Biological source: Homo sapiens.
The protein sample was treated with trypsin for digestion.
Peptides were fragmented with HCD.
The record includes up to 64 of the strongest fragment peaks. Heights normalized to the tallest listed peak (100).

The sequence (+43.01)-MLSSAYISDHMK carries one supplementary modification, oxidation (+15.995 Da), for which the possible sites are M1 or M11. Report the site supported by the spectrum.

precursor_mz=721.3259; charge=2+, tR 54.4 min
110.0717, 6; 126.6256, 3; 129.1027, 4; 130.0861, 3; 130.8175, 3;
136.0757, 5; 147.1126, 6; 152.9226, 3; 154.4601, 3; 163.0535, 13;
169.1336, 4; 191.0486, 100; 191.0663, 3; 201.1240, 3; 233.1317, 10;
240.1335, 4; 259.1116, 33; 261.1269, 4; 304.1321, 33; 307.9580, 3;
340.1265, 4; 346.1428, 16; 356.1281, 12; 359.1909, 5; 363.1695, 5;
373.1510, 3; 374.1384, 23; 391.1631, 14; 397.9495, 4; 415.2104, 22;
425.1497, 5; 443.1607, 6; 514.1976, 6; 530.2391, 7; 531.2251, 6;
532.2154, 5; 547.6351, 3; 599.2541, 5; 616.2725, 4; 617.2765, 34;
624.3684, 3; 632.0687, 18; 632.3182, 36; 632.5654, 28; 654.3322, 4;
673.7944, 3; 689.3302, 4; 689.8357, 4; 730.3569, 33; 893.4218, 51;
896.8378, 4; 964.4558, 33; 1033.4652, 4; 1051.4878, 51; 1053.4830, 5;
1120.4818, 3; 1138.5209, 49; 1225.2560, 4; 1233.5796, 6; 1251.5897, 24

Site = M1; peptide = (+43.01)-M(+15.99)LSSAYISDHMK. b1 at 191.0486, y7 at 893.4218 and y9 at 1051.4878 can be explained by M1 but not by M11.

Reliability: 0.99
Assignments: 110.0717 H immonium, 129.1027 y1-H2O, 130.0861 y1-NH3, 136.0757 Y immonium, 147.1126 y1, 163.0535 a1, 191.0486 b1, 201.1240 int. LS, 240.1335 b2-CH4SO, 261.1269 y2-NH3, 304.1321 b2, 340.1265 int. SDH, 359.1909 int. LSSA, 363.1695 a3, 373.1510 b3-H2O, 391.1631 b3, 415.2104 y3, 530.2391 y4, 531.2251 b5-H2O, 599.2541 y5-H2O, 617.2765 y5, 689.3302 p-CH4SO 2+, 689.8357 p-CH4SO 2+ M+1, 730.3569 y6, 893.4218 y7, 964.4558 y8, 1051.4878 y9, 1138.5209 y10